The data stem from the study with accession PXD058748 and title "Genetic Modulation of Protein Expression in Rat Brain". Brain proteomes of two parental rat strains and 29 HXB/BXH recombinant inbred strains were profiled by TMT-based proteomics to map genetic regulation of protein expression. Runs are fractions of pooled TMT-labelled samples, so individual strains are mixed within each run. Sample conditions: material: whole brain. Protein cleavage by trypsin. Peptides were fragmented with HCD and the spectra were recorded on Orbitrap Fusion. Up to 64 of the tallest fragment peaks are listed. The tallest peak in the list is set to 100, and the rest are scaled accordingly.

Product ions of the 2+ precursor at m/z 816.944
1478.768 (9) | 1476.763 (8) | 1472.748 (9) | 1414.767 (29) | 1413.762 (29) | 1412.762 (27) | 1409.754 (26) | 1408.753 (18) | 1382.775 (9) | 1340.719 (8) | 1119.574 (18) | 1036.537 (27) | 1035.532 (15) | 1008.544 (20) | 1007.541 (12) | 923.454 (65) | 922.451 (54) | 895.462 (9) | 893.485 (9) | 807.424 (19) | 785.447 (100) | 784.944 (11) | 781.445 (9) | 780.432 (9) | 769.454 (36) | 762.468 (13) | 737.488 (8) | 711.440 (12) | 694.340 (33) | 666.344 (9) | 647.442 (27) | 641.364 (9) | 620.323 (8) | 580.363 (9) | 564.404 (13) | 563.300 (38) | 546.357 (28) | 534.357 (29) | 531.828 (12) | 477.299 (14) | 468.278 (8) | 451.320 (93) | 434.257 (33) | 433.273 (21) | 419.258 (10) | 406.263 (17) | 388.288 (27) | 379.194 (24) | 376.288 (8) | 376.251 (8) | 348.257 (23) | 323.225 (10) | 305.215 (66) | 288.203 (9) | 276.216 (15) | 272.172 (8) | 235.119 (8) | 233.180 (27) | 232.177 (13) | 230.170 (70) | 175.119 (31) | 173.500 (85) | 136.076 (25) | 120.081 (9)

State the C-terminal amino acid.
Lysine (K).

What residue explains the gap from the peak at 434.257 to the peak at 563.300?
The difference is 129.043, which corresponds to glutamate (E), residue mass 129.043.

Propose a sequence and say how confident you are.
#1 [+304.2071]-EEMLDIM[+15.9949]K[+304.2071]	firm

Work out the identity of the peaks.
451.320  y1
711.440  y3
434.257  b1
563.300  b2
694.340  b3
807.424  b4
922.451  b5
1035.532  b6
534.357  y2-CH4SO
647.442  y3-CH4SO
762.468  y4-CH4SO
406.263  a1
666.344  a3
1007.541  a6
784.944  precursor-CH4SO(2+)
305.215  intact tag

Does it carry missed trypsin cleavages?
No missed sites.

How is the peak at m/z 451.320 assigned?
Identity of m/z 451.320: y1 - the last residue (K), charge 1+.